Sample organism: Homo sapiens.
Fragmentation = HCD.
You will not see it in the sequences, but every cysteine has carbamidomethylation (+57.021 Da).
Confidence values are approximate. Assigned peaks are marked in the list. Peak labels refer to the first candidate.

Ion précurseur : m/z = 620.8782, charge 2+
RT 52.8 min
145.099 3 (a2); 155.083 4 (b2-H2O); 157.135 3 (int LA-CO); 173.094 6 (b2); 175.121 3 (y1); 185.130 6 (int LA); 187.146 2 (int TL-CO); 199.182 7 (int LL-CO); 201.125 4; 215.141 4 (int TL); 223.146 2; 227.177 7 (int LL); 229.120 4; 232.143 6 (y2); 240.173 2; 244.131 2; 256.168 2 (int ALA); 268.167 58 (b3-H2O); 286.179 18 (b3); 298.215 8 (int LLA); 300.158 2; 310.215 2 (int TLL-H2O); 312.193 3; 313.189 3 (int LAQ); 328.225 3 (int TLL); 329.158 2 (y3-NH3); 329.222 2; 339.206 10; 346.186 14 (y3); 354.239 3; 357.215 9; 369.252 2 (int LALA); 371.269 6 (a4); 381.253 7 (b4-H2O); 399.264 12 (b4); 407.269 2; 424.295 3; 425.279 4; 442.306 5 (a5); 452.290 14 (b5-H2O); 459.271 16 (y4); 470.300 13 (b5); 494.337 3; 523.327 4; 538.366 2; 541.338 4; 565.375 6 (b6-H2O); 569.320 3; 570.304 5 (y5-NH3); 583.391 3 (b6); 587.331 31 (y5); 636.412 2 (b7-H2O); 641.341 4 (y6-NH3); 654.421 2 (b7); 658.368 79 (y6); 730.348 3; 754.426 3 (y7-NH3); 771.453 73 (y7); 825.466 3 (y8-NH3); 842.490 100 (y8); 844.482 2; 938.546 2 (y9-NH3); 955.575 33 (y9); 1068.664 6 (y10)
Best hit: ATLLALAQLNGR
Match confidence: 99%
PTMs: none
Mass error: +9.6 ppm
Explained intensity: 89%
Bond coverage: 10 of 11
Protein: Galactoside alpha-(1,2)-fucosyltransferase 1 (FUT1, P19526)
Residues: 97-108
Residues whose order the peaks leave open: A1-T2